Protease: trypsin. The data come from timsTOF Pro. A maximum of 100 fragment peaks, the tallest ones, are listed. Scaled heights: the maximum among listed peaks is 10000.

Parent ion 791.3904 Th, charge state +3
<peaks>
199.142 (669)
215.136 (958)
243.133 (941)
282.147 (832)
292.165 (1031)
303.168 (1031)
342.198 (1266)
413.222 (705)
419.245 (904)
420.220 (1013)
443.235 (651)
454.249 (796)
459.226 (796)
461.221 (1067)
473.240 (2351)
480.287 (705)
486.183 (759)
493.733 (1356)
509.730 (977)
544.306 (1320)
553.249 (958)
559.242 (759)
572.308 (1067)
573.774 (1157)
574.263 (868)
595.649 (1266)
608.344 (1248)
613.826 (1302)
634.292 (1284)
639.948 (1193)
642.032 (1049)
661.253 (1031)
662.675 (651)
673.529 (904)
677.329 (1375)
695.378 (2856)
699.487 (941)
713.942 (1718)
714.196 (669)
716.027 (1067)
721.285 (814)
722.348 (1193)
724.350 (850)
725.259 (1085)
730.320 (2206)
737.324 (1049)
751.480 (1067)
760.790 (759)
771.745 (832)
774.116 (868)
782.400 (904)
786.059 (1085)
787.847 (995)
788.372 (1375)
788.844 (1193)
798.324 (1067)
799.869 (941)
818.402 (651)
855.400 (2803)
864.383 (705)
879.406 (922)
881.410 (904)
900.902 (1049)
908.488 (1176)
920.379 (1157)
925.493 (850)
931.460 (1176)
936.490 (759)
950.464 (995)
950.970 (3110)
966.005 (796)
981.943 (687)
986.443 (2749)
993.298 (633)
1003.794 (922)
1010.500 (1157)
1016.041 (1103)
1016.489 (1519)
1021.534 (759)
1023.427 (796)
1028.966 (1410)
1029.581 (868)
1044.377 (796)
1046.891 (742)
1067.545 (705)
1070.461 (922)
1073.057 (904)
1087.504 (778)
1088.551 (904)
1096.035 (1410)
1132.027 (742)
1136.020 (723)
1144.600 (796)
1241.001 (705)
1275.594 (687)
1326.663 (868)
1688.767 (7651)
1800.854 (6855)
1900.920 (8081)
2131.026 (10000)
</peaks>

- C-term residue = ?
  Lysine, symbol K.

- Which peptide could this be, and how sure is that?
  LEVMVILDKTEDMC(cam)SVAFSGK, probability 0.99

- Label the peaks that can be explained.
  a(2)+ at 215.136; b(2)+ at 243.133; b(3)+ at 342.198; y(4)-H2O+ at 420.220; internal EVMV at 459.226; b(4)+ at 473.240; y(9)++ at 493.733; b(5)+ at 572.308; y(6)+ at 608.344; y(7)+ at 695.378; y(13)++ at 730.320; y(14)++ at 787.847; y(8)+ at 855.400; y(17)++ at 950.464; y(9)+ at 986.443; y(16)+ at 1800.854